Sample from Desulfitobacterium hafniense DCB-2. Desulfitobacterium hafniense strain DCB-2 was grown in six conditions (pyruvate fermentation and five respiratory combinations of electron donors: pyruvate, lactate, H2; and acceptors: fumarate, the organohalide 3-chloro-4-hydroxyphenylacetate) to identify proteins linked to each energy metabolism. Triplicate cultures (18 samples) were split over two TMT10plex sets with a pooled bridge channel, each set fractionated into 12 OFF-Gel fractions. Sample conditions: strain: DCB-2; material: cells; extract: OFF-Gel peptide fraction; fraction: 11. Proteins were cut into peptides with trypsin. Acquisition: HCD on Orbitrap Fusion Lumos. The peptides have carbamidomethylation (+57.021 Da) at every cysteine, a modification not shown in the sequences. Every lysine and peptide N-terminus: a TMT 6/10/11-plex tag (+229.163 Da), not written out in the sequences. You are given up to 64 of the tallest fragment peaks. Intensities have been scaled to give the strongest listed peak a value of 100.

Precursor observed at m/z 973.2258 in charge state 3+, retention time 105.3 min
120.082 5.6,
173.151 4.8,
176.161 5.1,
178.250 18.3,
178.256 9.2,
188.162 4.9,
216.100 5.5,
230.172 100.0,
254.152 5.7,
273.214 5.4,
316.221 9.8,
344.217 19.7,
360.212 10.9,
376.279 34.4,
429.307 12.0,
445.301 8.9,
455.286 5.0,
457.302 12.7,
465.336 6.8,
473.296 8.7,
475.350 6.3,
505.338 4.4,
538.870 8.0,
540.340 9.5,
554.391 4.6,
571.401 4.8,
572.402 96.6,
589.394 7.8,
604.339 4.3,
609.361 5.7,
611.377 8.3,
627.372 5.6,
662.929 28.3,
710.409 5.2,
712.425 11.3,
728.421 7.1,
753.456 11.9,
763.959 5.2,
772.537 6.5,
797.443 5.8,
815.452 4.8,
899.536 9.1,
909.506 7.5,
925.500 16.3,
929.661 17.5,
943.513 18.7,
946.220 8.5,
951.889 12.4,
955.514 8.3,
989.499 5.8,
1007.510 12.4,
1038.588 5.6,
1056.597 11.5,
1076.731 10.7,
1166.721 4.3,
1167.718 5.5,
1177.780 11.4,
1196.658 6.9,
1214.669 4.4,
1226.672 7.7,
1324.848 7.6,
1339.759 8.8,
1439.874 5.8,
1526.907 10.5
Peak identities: y1 at 376.279, y2 at 475.350, y3 at 572.402, y4 at 929.661, y4^2 at 465.336, y5 at 1076.731, y5^2 at 538.870, y6 at 1177.780, y6^2 at 589.394, y7 at 1324.848, y7^2 at 662.929, y8 at 1439.874, y9 at 1526.907, y9^2 at 763.959, y12^2 at 899.536, b1 at 344.217, b2 at 457.302, b7 at 1007.510, y3-18 at 554.391, b7-18 at 989.499, a1 at 316.221, a2 at 429.307, int(SQ) at 216.100, int(FK) at 505.338, int(FTFK) at 753.456, immonium F at 120.082, cleaved tag at 230.172
First choice: NLM(diox)ATSQIGTLSDFTFKPVK 0.85
Modified residues: dioxidation on M3
Formula: C123[13C]12H220N27[15N]3O38S
Mass error: +10.8 ppm
Share of listed intensity explained: 62%